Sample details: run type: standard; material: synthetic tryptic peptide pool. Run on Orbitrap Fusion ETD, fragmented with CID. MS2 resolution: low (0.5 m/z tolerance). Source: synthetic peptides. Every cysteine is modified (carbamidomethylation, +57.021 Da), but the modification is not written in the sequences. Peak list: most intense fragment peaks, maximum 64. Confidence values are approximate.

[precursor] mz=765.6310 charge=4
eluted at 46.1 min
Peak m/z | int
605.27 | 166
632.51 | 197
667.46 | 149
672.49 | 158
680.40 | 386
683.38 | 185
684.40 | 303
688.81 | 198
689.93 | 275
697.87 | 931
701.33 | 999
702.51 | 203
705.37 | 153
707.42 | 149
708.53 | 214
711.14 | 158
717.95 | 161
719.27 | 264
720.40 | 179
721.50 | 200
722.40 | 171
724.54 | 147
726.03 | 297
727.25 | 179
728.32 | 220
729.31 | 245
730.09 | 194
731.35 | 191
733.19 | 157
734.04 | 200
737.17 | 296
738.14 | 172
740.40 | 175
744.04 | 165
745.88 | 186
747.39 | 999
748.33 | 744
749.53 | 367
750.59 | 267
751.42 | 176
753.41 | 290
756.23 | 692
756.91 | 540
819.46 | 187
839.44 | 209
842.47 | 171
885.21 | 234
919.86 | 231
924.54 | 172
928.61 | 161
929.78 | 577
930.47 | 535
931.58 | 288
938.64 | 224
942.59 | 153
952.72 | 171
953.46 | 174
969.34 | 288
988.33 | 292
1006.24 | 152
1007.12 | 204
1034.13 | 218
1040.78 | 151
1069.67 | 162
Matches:
- PGLFEIHQGNFQEWITDTQNVAHLHK [0.99]
Modifications: none
Molecular formula: C139H203N39O40
Calculated monoisotopic mass: 3058.5050 Da
Mass error: -3.3 ppm
Backbone bonds with an ion: 5 of 25
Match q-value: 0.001
Observed mass: 3058.495 Da
Cleavage: one end was not made by the enzyme
Peak labels: y5 (605.27) | y18 2+ (1069.67) | y19 3+ (756.23) | b14 2+ (842.47) | b17 2+ (1007.12)